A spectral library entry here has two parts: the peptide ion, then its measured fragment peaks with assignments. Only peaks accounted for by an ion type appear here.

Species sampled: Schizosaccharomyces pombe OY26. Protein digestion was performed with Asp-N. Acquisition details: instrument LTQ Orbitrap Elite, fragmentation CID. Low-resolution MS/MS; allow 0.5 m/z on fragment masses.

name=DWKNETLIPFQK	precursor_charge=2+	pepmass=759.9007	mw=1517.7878
Ion m/z | Abundance | Annotation
373.31 | 64 | y6^2
519.33 | 999 | y4
520.35 | 224 | y4 13C
544.31 | 44 | b4
632.41 | 123 | y5
702.65 | 430 | y11^2
727.49 | 46 | y6-H2O
846.52 | 120 | y7
869.54 | 49 | b7-H2O
887.59 | 65 | b7
975.66 | 95 | y8
976.68 | 43 | y8 13C
982.55 | 70 | b8-H2O
1000.62 | 274 | b8
1001.63 | 85 | b8 13C
1089.64 | 228 | y9
1090.62 | 109 | y9 13C
//
Assignment confidence: very high

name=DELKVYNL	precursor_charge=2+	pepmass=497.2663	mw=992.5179
Ion m/z | Abundance | Annotation
216.99 | 313 | a2
245.01 | 594 | b2
358.14 | 302 | b3
468.29 | 95 | b4-H2O
469.16 | 103 | b4-NH3
585.24 | 220 | b5
586.25 | 101 | b5 13C
636.32 | 504 | y5
748.35 | 457 | b6
749.44 | 999 | y6
750.60 | 241 | y6 13C
862.37 | 580 | b7
//
Assignment confidence: very high

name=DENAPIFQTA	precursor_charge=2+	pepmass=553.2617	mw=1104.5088
Ion m/z | Abundance | Annotation
245.16 | 142 | b2
430.18 | 624 | b4
466.28 | 213 | y4
640.34 | 528 | b6
641.27 | 118 | b6 13C
676.40 | 999 | y6
787.40 | 156 | b7
843.48 | 179 | y8-H2O
915.41 | 210 | b8
//
Assignment confidence: very high

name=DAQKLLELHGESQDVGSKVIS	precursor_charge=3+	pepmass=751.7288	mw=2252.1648
Ion m/z | Abundance | Annotation
617.74 | 121 | b11^2
669.42 | 215 | b6
671.79 | 192 | y13^2
679.30 | 999 | b19^3
689.59 | 168 | y7
725.56 | 112 | b13^2
798.37 | 221 | b7
804.64 | 364 | y8
832.82 | 450 | b15^2
861.20 | 275 | b16^2
904.64 | 452 | b17^2
911.43 | 194 | b8
968.90 | 612 | b18^2
1017.97 | 114 | b19^2
1205.64 | 125 | y12
//
Assignment confidence: very high

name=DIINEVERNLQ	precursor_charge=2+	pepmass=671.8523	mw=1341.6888
Ion m/z | Abundance | Annotation
530.36 | 381 | y4
531.46 | 133 | y4 13C
557.92 | 256 | y9^2
598.93 | 559 | b10^2
741.44 | 133 | y6-NH3
758.46 | 403 | y6
759.53 | 141 | y6 13C
813.41 | 153 | b7
969.58 | 229 | b8
984.53 | 158 | y8-NH3
1001.59 | 289 | y8
1083.60 | 321 | b9
1084.57 | 160 | b9 13C
1196.66 | 999 | b10
1197.63 | 448 | b10 13C
//
Assignment confidence: very high